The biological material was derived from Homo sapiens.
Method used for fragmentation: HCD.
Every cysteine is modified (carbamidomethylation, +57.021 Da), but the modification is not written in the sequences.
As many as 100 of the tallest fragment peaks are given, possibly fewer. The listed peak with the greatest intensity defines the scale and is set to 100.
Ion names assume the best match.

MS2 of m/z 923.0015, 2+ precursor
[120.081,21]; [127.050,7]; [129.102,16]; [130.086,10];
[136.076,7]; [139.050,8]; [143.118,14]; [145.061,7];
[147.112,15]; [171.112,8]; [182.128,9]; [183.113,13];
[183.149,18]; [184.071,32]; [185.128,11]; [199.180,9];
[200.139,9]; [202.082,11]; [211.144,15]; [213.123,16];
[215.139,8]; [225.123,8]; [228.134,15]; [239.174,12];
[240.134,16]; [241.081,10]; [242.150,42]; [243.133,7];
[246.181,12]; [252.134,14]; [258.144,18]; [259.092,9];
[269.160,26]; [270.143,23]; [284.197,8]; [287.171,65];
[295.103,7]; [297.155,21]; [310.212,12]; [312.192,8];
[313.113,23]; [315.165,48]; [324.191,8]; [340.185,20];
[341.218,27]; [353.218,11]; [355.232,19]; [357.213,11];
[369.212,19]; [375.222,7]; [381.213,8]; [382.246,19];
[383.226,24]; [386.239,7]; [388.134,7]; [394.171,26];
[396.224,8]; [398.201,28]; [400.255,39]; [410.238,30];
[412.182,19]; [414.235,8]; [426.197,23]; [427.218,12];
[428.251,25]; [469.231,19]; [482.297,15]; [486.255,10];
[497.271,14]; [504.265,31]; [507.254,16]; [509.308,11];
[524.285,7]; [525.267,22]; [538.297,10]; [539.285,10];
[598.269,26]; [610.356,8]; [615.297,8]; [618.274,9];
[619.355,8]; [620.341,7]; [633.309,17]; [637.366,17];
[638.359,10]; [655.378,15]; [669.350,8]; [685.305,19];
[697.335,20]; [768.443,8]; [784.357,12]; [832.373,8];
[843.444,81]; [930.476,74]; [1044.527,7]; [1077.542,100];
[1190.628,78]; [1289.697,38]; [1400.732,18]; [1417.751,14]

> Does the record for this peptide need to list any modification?
Yes: carbamylation on the N-terminus.

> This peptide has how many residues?
It has 16 residues.

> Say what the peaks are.
y1 (147.112), y2 (246.181), y3 (375.222), y4 (504.265), y5 (633.309), y7 (843.444), y8 (930.476), y9 (1077.542), y10 (1190.628), y11 (1289.697), y12 (1417.751), b2 (202.082), b3 (315.165), b4 (428.251), b6 (655.378), y1-H2O (129.102), y1-NH3 (130.086), y3-H2O (357.213), y4-H2O (486.255), y5-H2O (615.297), y12-NH3 (1400.732), b2-H2O (184.071), b3-H2O (297.155), b4-H2O (410.238), b5-H2O (538.297), b6-H2O (637.366), a3 (287.171), a4 (400.255), int(PL-CO) (183.149), int(AL) (185.128), int(QV-CO) (200.139), int(PL) (211.144), int(LE-CO) (215.139), int(LE-H2O) (225.123), int(QV) (228.134), int(EE-H2O) (241.081), int(LQ) (242.150), int(LE) (243.133), int(EE) (259.092), int(PLE) (340.185), int(LQV) (341.218), int(LLQ) (355.232), int(EEE) (388.134), int(SPLE) (427.218), int(PLEE) (469.231), int(PLEEE) (598.269), int(PLEEEV) (697.335), Imm-F (120.081)

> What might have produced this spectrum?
{"[Carbamyl]-SALLQVIFSPLEEEVK": "99%"}

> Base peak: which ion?
m/z 1077.542 represents y9, namely the last 9 residues (FSPLEEEVK), charge 1+.

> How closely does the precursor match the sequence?
The error is -2.5 ppm, given a calculated m/z of 923.0038.